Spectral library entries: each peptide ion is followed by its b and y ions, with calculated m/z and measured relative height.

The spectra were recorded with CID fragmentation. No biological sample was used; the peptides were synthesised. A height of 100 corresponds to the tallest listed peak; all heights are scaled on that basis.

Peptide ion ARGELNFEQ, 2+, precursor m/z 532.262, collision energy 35
228.146 → 2 <b2>
264.150 → 1 <b5++>
276.119 → 10 <y2>
285.167 → 1 <b3>
321.172 → 1 <b6++>
394.706 → 2 <b7++>
414.210 → 8 <b4>
423.187 → 17 <y3>
459.227 → 23 <b8++>
496.743 → 1 <y8++>
527.294 → 6 <b5>
641.337 → 28 <b6>
650.314 → 3 <y5>
779.357 → 1 <y6>
788.405 → 42 <b7>
836.378 → 4 <y7>
917.448 → 100 <b8>
992.480 → 1 <y8>

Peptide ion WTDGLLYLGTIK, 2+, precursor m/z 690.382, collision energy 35
260.197 → 8 <y2>
288.134 → 15 <b2>
347.710 → 1 <y6++>
361.245 → 9 <y3>
403.161 → 7 <b3>
404.252 → 1 <y7++>
418.266 → 35 <y4>
460.183 → 3 <b4>
489.305 → 1 <y9++>
531.350 → 36 <y5>
573.267 → 25 <b5>
597.342 → 1 <y11++>
686.351 → 1 <b6>
694.413 → 46 <y6>
807.497 → 100 <y7>
849.414 → 9 <b7>
920.582 → 12 <y8>
962.498 → 11 <b8>
977.603 → 24 <y9>
1019.520 → 5 <b9>
1092.630 → 83 <y10>
1120.567 → 2 <b10>
1193.678 → 13 <y11>
1233.651 → 3 <b11>

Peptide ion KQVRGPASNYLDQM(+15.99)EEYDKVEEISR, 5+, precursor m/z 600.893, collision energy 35
171.448 → 1 <b4+++>
175.119 → 1 <y1>
188.121 → 1 <y3++>
190.455 → 1 <b5+++>
246.485 → 1 <b7+++>
252.642 → 1 <y4++>
256.669 → 1 <b4++>
257.161 → 1 <b2>
262.151 → 4 <y2>
275.496 → 1 <b8+++>
285.180 → 1 <b5++>
287.499 → 1 <y7+++>
313.510 → 1 <b9+++>
317.164 → 2 <y5++>
333.706 → 1 <b6++>
356.229 → 1 <b3>
366.698 → 1 <y6++>
367.865 → 1 <b10+++>
369.224 → 1 <b7++>
375.235 → 7 <y3>
405.560 → 6 <b11+++>
412.741 → 1 <b8++>
423.210 → 1 <y10+++>
430.745 → 3 <y7++>
443.902 → 8 <b12+++>
469.762 → 12 <b9++>
486.588 → 11 <b13+++>
488.259 → 9 <y8++>
504.278 → 14 <y4>
512.330 → 2 <b4>
515.236 → 14 <y12+++>
535.600 → 42 <b14+++>
551.294 → 47 <b10++>
557.923 → 28 <y13+++>
569.352 → 4 <b5>
569.791 → 34 <y9++>
578.614 → 23 <b15+++>
607.836 → 30 <b11++>
621.628 → 10 <b16+++>
633.320 → 14 <y5>
634.312 → 59 <y10++>
665.349 → 51 <b12++>
666.405 → 13 <b6>
675.983 → 5 <b17+++>
698.833 → 100 <y11++>
714.325 → 9 <b18+++>
726.328 → 2 <y17+++>
729.378 → 49 <b13++>
732.389 → 3 <y6>
737.442 → 3 <b7>
755.339 → 5 <y18+++>
772.351 → 43 <y12++>
779.018 → 2 <y19+++>
790.046 → 17 <b20+++>
802.896 → 15 <b14++>
811.369 → 1 <y20+++>
824.474 → 1 <b8>
830.376 → 1 <y21+++>
833.060 → 7 <b21+++>
836.380 → 11 <y13++>
860.484 → 1 <y7>
867.417 → 7 <b15++>
882.410 → 1 <y22+++>
893.894 → 36 <y14++>
915.433 → 1 <y23+++>
931.939 → 3 <b16++>
938.517 → 1 <b9>
950.436 → 2 <y15++>
958.119 → 1 <y24+++>
975.511 → 1 <y8>
1013.470 → 1 <b17++>
1070.984 → 3 <b18++>
1101.580 → 1 <b10>
1132.505 → 1 <y18++>
1135.031 → 1 <b19++>
1138.574 → 1 <y9>
1184.566 → 1 <b20++>
1214.664 → 1 <b11>
1245.060 → 1 <y21++>
1267.616 → 1 <y10>
1313.608 → 1 <b22++>
1329.691 → 1 <b12>
1372.645 → 1 <y23++>

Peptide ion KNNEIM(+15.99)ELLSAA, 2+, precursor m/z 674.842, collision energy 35
243.145 → 4 <b2>
248.124 → 6 <y3>
357.188 → 3 <b3>
361.208 → 7 <y4>
438.200 → 5 <b7++>
474.292 → 5 <y5>
486.231 → 7 <b4>
494.742 → 9 <b8++>
551.284 → 29 <b9++>
594.800 → 36 <b10++>
599.315 → 14 <b5>
603.335 → 13 <y6>
630.319 → 100 <b11++>
746.350 → 7 <b6>
750.370 → 7 <y7>
863.454 → 5 <y8>
875.393 → 6 <b7>
988.477 → 15 <b8>
992.497 → 2 <y9>
1101.561 → 37 <b9>
1106.540 → 2 <y10>
1188.593 → 7 <b10>
1220.583 → 5 <y11>
1259.630 → 1 <b11>

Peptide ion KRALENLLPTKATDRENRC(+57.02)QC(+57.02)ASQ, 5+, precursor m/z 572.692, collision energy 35
200.127 → 4 <b5+++>
234.108 → 19 <y2>
235.166 → 3 <b4++>
238.142 → 1 <b6+++>
275.836 → 1 <b7+++>
285.203 → 2 <b2>
299.687 → 3 <b5++>
305.146 → 2 <y3>
313.531 → 1 <b8+++>
356.240 → 5 <b3>
356.709 → 5 <b6++>
413.251 → 36 <b7++>
422.263 → 1 <b11+++>
445.942 → 4 <b12+++>
465.176 → 3 <y4>
469.325 → 4 <b4>
469.793 → 100 <b8++>
475.198 → 2 <y11+++>
479.624 → 3 <b13+++>
508.881 → 14 <y12+++>
512.208 → 24 <y8++>
517.967 → 7 <b14+++>
518.319 → 8 <b9++>
532.560 → 2 <y13+++>
593.235 → 15 <y5>
598.367 → 15 <b5>
632.890 → 24 <b11++>
641.292 → 56 <y16+++>
651.029 → 36 <b17+++>
654.780 → 14 <y10++>
668.409 → 29 <b12++>
716.681 → 20 <y18+++>
753.265 → 4 <y6>
754.695 → 29 <y19+++>
756.406 → 3 <b19+++>
762.818 → 22 <y12++>
776.446 → 6 <b14++>
797.710 → 6 <y20+++>
798.336 → 59 <y13++>
799.092 → 15 <b20+++>
825.494 → 16 <b7>
852.436 → 3 <b21+++>
854.497 → 5 <b15++>
859.083 → 1 <y22+++>
862.384 → 10 <y14++>
876.115 → 4 <b22+++>
905.126 → 3 <b23+++>
909.367 → 3 <y7>
911.117 → 1 <y23+++>
912.907 → 4 <y15++>
919.018 → 1 <b16++>
938.578 → 25 <b8>
961.434 → 9 <y16++>
1017.976 → 1 <y17++>
1023.409 → 2 <y8>
1035.631 → 1 <b9>
1074.518 → 1 <y18++>
1134.105 → 1 <b19++>
1136.679 → 1 <b10>
1152.452 → 1 <y9>